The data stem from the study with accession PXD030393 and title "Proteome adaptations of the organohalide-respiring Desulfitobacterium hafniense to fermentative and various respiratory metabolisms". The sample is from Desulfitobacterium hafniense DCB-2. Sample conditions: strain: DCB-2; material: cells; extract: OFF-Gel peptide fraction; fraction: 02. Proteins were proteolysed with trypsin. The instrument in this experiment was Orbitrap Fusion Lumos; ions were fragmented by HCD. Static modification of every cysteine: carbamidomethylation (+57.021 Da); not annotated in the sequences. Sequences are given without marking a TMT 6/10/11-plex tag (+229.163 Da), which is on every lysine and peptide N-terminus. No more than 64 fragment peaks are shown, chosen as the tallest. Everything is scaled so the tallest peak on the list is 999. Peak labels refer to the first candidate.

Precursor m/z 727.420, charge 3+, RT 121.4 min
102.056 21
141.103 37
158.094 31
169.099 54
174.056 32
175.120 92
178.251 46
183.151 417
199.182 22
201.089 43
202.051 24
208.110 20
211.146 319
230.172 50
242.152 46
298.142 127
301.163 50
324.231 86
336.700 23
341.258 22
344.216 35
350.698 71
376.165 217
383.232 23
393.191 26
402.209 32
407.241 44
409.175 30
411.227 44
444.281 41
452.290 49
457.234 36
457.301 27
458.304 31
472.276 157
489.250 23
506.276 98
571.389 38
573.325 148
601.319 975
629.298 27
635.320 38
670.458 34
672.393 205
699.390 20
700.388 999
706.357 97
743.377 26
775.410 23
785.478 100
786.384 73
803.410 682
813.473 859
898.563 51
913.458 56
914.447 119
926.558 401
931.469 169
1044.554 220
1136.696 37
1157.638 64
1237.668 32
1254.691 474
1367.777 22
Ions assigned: 175.120 [y1 +R], 393.191 [y2 +W[+31.9898]], 506.276 [y3 +L], 635.320 [y4 +E], 706.357 [y5 +A], 803.410 [y6 +P], 402.209 [y6²⁺], 931.469 [y7 +Q], 1044.554 [y8 +I], 1157.638 [y9 +I], 1254.691 [y10 +P], 1367.777 [y11 +L], 344.216 [b2 +GG], 472.276 [b3 +Q], 601.319 [b4 +E], 700.388 [b5 +V], 813.473 [b6 +L], 926.558 [b7 +L], 1136.696 [b9 +PI], 158.094 [y1-NH3], 376.165 [y2-NH3], 489.250 [y3-NH3], 786.384 [y6-NH3], 913.458 [y7-H2O], 914.447 [y7-NH3], 457.234 [y7-H2O²⁺], 1237.668 [y10-NH3], 444.281 [a3], 573.325 [a4], 672.393 [a5], 785.478 [a6], 898.563 [a7], 141.103 [int(PA-CO)], 169.099 [int(PA)], 183.151 [int(LP-CO)], 201.089 [int(AE)], 211.146 [int(LP)], 242.152 [int(IQ)], 298.142 [int(PAE)], 324.231 [int(LLP)], 411.227 [int(PAEL)], 452.290 [int(PIIQ)], 629.298 [int(PAELW[+31.9898])], 102.056 [Imm-E], 230.172 [cleaved tag]
Sequence: GGQEVLLPIIQPAELW[+31.9898]R
Certainty: highly likely
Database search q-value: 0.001; Protein match: Proline--tRNA ligase (proS, B8FR28); Protein positions: 65-81; Organism: Desulfitobacterium hafniense; Measured neutral mass: 2179.238 Da